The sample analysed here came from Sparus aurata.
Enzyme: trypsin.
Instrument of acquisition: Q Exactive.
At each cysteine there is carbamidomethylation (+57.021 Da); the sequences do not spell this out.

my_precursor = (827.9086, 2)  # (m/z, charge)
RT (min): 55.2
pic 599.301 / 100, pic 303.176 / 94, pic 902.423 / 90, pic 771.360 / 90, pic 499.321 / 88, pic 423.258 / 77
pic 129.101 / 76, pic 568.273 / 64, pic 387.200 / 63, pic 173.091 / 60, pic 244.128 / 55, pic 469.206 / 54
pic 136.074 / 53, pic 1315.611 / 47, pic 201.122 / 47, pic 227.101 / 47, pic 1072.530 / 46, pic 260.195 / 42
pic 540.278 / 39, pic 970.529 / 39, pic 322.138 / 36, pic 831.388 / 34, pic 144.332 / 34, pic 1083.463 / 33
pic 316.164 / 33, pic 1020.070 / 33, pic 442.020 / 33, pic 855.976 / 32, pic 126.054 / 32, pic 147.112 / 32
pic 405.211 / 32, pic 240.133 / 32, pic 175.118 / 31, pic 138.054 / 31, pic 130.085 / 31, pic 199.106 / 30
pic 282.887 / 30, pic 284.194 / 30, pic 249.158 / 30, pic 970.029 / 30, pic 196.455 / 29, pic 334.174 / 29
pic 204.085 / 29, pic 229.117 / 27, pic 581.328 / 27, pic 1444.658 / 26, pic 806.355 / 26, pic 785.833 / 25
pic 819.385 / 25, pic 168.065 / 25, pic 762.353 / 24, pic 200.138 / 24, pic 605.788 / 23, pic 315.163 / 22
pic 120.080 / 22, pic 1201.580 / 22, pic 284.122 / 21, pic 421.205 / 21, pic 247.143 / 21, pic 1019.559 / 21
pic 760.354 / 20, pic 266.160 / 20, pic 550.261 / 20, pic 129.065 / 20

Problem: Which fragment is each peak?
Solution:
- y1, 175.118
- y2, 303.176
- y6, 760.354
- y7, 831.388
- y8, 902.423
- y10, 1072.530
- y11, 1201.580
- y13, 1315.611
- y14, 1444.658
- y15^2, 771.360
- y15-18^2, 762.353
- precursor-17^2, 819.385
- PEG internal, 284.122

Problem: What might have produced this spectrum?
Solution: IPEGGEGIAANEVDQR (high, 99%)

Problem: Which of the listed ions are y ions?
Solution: y1, y2, y6, y7, y8, y10, y11, y13, y14 and y15.

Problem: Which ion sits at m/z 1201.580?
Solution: m/z 1201.580 is y11: the last 11 residues (EGIAANEVDQR), charge 1+.